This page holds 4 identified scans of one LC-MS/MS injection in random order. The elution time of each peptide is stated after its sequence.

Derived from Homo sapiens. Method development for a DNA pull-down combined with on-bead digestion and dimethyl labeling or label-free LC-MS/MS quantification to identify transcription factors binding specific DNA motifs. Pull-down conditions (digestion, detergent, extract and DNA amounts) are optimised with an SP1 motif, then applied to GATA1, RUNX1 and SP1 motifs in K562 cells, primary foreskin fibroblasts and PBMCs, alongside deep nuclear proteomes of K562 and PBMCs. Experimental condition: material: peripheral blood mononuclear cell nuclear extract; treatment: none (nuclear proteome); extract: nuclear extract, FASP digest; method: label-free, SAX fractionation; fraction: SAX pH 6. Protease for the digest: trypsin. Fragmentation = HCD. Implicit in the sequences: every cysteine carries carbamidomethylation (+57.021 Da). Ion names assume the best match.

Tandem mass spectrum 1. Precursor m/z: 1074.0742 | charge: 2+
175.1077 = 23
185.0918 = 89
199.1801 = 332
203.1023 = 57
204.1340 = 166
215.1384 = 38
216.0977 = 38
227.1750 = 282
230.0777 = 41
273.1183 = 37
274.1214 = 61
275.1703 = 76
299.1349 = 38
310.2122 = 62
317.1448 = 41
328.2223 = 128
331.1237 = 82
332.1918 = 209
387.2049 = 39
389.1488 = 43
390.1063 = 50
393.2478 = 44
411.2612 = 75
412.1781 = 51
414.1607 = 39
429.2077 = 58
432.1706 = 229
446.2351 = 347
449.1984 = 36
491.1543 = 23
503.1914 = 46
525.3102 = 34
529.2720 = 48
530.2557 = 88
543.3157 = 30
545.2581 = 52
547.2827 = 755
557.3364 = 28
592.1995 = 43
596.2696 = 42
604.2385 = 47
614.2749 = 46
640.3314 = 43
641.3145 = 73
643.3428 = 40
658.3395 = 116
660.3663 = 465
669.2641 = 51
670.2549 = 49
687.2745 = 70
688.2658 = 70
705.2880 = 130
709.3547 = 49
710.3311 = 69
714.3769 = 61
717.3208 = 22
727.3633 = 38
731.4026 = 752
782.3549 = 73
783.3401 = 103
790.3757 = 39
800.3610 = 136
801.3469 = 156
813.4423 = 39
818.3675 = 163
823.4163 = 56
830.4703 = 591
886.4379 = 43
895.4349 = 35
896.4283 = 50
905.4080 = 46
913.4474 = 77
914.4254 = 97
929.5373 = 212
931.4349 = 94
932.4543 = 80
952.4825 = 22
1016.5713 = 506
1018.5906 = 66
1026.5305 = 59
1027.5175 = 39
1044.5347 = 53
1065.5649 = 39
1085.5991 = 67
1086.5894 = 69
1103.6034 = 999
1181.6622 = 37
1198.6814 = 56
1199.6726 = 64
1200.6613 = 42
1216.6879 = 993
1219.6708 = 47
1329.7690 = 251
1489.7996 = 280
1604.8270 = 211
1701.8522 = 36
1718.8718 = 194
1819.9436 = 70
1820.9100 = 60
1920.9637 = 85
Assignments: 1103.6034 y12 | 1216.6879 y13 | 547.2827 y6 | 731.4026 y8 | 830.4703 y9 | 1016.5713 y11 | 660.3663 y7 | 446.2351 y5 | 199.1801 a2 | 227.1750 b2 | 1489.7996 y15 | 1329.7690 y14 | 432.1706 internal TTND | 929.5373 y10 | 1604.8270 y16 | 332.1918 y4 | 1718.8718 y17 | 204.1340 y2 | 818.3675 b7 | 801.3469 b7-17 | 800.3610 b7-18 | 328.2223 b3 | 658.3395 b6 | 914.4254 b8-17 | 185.0918 internal TT-18 | 530.2557 y6-17 | 1920.9637 y19 | 331.1237 internal TND | 913.4474 b8-18 | 275.1703 y3 | 411.2612 b4-18 | 641.3145 b6-17 | 1085.5991 y12-18 | 310.2122 b3-18 | 714.3769 y8-17 | 274.1214 internal CI | 1026.5305 b9-18 | 429.2077 y5-17 | 203.1023 internal TT | 1198.6814 y13-18 | 1044.5347 b9 | 390.1063 internal NDC | 529.2720 y6-18 | 503.1914 internal NDCI | 640.3314 b6-18 | 389.1488 internal DCI | 317.1448 internal TTN | 230.0777 internal ND | 643.3428 y7-17 | 1065.5649 prec-17^2+ | 790.3757 a7 | 813.4423 y9-17 | 387.2049 internal CIL | 1027.5175 b9-17 | 299.1349 internal TTN-18 | 216.0977 internal TN | 215.1384 internal IT | 273.1183 internal TNG | 1701.8522 y17-17 | 543.3157 b5 | 175.1077 internal TT-28 | 491.1543 internal TNDC
Candidate: LITTNDCILSSVVALTNGAGK
Confidence: 0.99
Eluted at 229.2 min

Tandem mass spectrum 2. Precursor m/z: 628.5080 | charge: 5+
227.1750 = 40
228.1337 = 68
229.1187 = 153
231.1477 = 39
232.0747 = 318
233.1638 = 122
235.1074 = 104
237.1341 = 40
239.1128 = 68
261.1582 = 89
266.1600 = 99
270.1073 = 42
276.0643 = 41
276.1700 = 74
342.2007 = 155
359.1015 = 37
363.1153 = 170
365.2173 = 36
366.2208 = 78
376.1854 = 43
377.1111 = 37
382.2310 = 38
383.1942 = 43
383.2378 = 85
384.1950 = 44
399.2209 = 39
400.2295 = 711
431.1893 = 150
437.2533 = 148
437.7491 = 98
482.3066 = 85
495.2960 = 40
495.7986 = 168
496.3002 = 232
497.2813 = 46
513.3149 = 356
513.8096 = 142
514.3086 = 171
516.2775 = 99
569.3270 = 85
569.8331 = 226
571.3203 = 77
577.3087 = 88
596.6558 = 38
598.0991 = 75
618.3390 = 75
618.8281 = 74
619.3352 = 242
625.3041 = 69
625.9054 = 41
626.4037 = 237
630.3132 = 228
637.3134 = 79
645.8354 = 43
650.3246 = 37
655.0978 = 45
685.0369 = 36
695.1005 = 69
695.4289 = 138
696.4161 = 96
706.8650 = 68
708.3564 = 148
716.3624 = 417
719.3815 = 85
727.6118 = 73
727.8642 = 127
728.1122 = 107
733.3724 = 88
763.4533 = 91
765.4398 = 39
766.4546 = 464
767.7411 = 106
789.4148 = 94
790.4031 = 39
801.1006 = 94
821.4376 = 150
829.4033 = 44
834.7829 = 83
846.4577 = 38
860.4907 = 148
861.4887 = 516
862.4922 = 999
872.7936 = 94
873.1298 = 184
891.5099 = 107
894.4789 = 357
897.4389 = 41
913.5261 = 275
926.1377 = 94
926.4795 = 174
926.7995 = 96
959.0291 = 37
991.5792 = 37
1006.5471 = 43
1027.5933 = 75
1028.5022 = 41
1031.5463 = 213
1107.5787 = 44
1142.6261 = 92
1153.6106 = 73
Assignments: 400.2295 y3 | 894.4789 y15^2+ | 513.3149 y4 | 232.0747 b2 | 626.4037 y5 | 873.1298 y22^3+ isotope | 926.4795 y23^3+ isotope | 363.1153 b3 | 891.5099 y7 | 767.7411 y19^3+ | 437.7491 y7-17^2+ | 789.4148 y13^2+ | 872.7936 y22^3+ | 926.1377 y23^3+ | 763.4533 y6 | 577.3087 y9^2+ | 1153.6106 y9 | 645.8354 y10^2+ | 1006.5471 y8 | 382.2310 y6^2+ | 596.6558 y15^3+ | 377.1111 internal CDT | 359.1015 internal CDT-18 | 685.0369 y17^3+
Candidate: CAMCDTVFTHKPLLSSHFDQHLLPQR
Confidence: 0.99
Eluted at 165.0 min

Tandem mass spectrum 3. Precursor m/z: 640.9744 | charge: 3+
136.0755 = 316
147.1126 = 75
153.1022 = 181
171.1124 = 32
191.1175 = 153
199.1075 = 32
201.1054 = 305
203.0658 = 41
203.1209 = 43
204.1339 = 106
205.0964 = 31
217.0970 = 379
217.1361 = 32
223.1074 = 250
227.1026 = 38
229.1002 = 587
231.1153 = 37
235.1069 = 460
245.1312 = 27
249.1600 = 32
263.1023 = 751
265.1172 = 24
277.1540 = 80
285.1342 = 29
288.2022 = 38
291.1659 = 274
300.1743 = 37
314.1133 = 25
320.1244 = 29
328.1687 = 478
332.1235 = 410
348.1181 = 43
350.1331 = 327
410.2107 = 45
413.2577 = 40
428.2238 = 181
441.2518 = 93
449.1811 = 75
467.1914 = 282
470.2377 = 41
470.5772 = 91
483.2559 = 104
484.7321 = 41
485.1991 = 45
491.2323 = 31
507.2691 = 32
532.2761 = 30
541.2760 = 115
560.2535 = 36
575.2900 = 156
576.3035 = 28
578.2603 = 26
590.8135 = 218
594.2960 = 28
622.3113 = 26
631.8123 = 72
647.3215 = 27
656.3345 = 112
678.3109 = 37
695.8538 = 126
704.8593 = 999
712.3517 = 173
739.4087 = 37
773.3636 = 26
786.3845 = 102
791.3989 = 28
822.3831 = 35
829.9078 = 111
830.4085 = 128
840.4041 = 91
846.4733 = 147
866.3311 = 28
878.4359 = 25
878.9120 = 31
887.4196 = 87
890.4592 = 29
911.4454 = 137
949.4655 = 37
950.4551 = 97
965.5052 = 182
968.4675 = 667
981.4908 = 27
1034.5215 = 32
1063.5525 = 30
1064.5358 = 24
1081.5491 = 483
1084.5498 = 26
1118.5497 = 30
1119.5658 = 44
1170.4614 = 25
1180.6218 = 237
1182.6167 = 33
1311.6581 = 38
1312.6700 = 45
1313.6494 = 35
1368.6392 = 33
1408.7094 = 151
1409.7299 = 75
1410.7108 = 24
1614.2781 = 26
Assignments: 704.8593 y13^2+ | 263.1023 b2 | 968.4675 y9 | 229.1002 internal PM | 1081.5491 y10 | 328.1687 internal PMV | 235.1069 a2 | 332.1235 b3-18 | 350.1331 b3 | 136.0755 Imm-Y | 201.1054 internal PM-28 | 291.1659 y3 | 1180.6218 y11 | 590.8135 y11^2+ | 428.2238 y4 | 712.3517 y6 | 575.2900 y5 | 1408.7094 y13 | 911.4454 y8 | 830.4085 y15^2+ isotope | 695.8538 y13-18^2+ | 541.2760 y10^2+ | 656.3345 y12^2+ | 829.9078 y15^2+ | 204.1339 y2 | 786.3845 y14^2+ | 950.4551 y9-18 | 441.2518 internal PMVL | 840.4041 y7 | 887.4196 y16^2+ | 147.1126 y1 | 410.2107 y4-18 | 1312.6700 y12 isotope | 203.1209 internal MV-28 | 484.7321 y9^2+ | 203.0658 internal DS | 1311.6581 y12 | 231.1153 internal MV | 171.1124 internal LG | 491.2323 internal YPMV | 532.2761 y10-18^2+ | 285.1342 internal HF | 647.3215 y12-18^2+
Candidate: FDSYPMVLGAQHFHSGK
Confidence: 0.99
Eluted at 121.5 min

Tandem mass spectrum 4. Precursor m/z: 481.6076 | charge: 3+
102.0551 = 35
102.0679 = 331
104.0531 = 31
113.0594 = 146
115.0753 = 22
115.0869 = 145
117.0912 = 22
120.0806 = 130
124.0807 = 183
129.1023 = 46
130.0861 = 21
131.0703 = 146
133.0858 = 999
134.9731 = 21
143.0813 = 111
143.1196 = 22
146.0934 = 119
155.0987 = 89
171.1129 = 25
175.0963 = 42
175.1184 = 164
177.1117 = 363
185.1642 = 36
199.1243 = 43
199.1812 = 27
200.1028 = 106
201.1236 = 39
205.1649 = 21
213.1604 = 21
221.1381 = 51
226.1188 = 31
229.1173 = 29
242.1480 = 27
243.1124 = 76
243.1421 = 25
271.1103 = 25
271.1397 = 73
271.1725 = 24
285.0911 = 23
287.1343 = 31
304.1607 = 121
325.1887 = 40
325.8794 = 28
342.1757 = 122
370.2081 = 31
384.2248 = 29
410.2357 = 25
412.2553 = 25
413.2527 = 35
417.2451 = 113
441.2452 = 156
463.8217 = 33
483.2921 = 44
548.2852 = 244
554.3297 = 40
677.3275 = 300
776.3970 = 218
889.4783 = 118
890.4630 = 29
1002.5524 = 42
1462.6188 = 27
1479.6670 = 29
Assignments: 677.3275 y5 | 548.2852 y4 | 776.3970 y6 | 175.1184 y1 | 441.2452 b6 | 115.0869 a2 | 342.1757 b5 | 304.1607 y2 | 889.4783 y7 | 417.2451 y3 | 143.0813 b2 | 200.1028 b3 | 271.1397 b4 | 554.3297 b7 | 413.2527 a6 | 102.0551 Imm-E | 287.1343 y2-17 | 104.0531 Imm-M | 242.1480 internal AAV
Candidate: AAGAAVLLVEMLER
Confidence: 0.99
Eluted at 234.5 min